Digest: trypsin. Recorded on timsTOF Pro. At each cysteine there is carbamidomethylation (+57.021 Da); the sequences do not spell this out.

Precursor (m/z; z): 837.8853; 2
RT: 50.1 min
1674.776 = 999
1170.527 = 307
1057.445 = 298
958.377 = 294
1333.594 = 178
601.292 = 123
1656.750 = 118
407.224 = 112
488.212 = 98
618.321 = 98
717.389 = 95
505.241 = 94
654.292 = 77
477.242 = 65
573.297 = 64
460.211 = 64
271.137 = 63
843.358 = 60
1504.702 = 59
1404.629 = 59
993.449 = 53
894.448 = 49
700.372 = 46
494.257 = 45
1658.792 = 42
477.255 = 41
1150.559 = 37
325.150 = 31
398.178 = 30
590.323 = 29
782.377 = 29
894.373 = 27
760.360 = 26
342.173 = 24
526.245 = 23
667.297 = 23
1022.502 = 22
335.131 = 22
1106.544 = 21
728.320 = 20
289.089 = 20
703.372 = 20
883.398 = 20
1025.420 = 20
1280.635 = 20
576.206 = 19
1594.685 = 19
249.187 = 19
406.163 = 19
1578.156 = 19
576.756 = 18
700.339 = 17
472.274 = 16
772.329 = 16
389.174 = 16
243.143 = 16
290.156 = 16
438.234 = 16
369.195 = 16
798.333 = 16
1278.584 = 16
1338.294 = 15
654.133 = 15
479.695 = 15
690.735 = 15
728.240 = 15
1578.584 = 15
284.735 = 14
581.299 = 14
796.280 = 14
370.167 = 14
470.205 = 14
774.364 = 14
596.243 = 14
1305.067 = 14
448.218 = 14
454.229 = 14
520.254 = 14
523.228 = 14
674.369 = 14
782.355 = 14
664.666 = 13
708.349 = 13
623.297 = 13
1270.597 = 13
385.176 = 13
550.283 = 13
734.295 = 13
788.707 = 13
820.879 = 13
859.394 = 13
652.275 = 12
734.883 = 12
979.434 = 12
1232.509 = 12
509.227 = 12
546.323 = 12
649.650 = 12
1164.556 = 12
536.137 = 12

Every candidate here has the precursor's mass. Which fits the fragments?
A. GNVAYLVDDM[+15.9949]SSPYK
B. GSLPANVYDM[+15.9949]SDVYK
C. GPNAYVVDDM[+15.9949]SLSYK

The answer is GNVAYLVDDM[+15.9949]SSPYK, option A. Matched ions (b and y): 17 for A, 0 for B and 2 for C.

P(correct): 99%
Interpreted peaks: 243.14 -> a3, 271.14 -> b3, 325.15 -> b4-17, 342.17 -> b4, 407.22 -> y3, 448.22 -> int NVAY, 477.24 -> a5, 479.70 -> y8^2+, 488.21 -> b5-17, 494.26 -> y4, 505.24 -> b5, 576.76 -> y10-18^2+, 581.30 -> y5, 590.32 -> a6, 601.29 -> b6-17, 618.32 -> b6, 667.30 -> y11^2+, 700.37 -> b7-17, 717.39 -> b7, 728.32 -> y6, 843.36 -> y7, 894.37 -> y8-64, 958.38 -> y8, 993.45 -> y9-64, 1057.45 -> y9, 1170.53 -> y10, 1333.59 -> y11, 1404.63 -> y12